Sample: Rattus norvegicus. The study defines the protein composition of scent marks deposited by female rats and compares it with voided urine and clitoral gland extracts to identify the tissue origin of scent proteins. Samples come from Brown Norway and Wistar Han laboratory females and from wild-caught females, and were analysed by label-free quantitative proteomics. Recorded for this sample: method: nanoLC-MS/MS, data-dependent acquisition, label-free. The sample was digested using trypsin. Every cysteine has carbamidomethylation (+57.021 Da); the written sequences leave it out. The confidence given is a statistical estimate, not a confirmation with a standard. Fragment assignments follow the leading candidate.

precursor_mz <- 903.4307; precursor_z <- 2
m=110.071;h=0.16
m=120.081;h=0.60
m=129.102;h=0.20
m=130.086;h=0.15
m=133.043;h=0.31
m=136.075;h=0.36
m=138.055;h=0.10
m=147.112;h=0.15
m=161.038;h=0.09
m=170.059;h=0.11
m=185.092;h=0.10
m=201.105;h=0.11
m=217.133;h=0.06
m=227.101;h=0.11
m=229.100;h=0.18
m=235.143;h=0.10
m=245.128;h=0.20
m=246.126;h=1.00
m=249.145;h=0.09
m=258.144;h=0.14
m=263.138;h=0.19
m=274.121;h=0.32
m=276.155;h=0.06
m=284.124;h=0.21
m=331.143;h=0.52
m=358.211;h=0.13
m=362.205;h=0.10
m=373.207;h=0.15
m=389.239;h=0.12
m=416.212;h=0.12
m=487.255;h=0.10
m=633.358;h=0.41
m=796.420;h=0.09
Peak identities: {"y1": 147.112, "y2": 276.155, "y3": 389.239, "y5": 633.358, "y6": 796.420, "b2": 274.121, "b3": 331.143, "y1-H2O": 129.102, "y1-NH3": 130.086, "y2-H2O": 258.144, "a1": 133.043, "a2": 246.126, "int(PF-CO)": 217.133, "int(PF)": 245.128, "int(PFL)": 358.211, "int(PFLE)": 487.255, "imm(F)": 120.081, "imm(Y)": 136.075}
Sequence: CLGFGFDVNYPFLEK
How sure: very high
Also possible: none
PTMs: only the fixed ones
Molecular formula: C86H120N18O23S
Calculated monoisotopic mass: 1804.8494 Da
Precursor mass error: -1.4 ppm
Matched intensity: 72%
Bonds covered: 7 of 14
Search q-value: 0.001
Protein's organism: Rattus norvegicus
Measured neutral mass: 1804.847 Da
Specificity: one end was not made by the enzyme
Order taken from the database: C1-L2, F4-N9, P11-F12